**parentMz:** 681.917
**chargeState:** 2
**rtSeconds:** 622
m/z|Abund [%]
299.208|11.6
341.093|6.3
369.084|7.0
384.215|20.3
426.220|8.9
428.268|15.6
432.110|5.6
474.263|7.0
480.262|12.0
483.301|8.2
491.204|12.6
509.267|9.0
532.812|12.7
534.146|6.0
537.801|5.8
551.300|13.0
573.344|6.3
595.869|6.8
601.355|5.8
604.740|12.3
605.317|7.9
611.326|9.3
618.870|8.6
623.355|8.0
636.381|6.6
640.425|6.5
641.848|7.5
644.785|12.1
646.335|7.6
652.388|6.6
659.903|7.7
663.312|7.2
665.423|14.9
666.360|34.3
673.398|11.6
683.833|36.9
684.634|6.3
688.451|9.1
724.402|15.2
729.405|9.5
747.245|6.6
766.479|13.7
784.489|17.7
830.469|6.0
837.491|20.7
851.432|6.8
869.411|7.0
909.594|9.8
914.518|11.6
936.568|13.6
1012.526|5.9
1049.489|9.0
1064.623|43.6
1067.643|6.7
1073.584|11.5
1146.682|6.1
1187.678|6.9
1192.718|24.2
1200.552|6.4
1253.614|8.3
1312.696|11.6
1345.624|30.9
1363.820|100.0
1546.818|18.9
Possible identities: {"[Carbamidomethyl]-LKQVLLHQQAK": "more likely than not, 70%", "LK[Carbamidomethyl]QVLLHQQAK": "less likely, 10%", "something else": "less likely, 20%"}
The peaks do not settle the modification site.
Annotated peaks, taking the likeliest candidate: b2 = 299.208, y4 = 474.263, y9^2+ = 532.812, b9^2+ = 573.344, y5 = 611.326, parent-17^2+ = 673.398, y6 = 724.402, y7 = 837.491, y8 = 936.568, y9 = 1064.623, y10 = 1192.718

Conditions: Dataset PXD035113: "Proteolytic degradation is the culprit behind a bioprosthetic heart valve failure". Taxon: Homo sapiens. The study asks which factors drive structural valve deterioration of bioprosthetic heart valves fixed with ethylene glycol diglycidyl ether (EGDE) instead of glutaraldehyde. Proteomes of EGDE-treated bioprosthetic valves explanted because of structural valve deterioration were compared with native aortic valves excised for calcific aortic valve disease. For digestion, trypsin was used. Recorded on maXis.